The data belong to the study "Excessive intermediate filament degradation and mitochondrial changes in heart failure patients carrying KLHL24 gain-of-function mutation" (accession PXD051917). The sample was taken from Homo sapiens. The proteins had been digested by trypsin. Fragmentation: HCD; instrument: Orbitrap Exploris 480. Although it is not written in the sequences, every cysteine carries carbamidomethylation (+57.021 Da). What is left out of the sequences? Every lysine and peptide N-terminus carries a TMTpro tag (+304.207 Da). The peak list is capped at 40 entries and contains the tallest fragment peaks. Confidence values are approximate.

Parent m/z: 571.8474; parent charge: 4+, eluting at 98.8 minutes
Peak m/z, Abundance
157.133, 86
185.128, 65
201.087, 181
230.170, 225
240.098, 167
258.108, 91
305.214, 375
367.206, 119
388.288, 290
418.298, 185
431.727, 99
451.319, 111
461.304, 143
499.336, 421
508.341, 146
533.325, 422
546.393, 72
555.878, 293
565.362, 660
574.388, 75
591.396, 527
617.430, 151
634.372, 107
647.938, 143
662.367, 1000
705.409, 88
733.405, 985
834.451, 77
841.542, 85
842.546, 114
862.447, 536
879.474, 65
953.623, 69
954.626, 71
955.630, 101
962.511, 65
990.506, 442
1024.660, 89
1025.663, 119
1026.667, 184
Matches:
* LDEAEQLALKGGK | 50%
* LDEAEQIALKGGK | 50%
The I/L forms fit the peaks equally well.
Ion assignments, taking the likeliest candidate: 451.319 [y1+], 508.341 [y2+], 565.362 [y3+], 499.336 [y4++], 555.878 [y5++], 591.396 [y6++], 647.938 [y7++], 418.298 [b1+], 533.325 [b2+], 662.367 [b3+], 733.405 [b4+], 862.447 [b5+], 990.506 [b6+], 634.372 [a3+], 705.409 [a4+], 834.451 [a5+], 962.511 [a6+], 157.133 [internal LA-CO], 185.128 [internal LA], 201.087 [internal EA], 240.098 [internal EQ-H2O], 258.108 [internal EQ], 546.393 [internal LK], 617.430 [internal ALK], 305.214 [cleaved tag]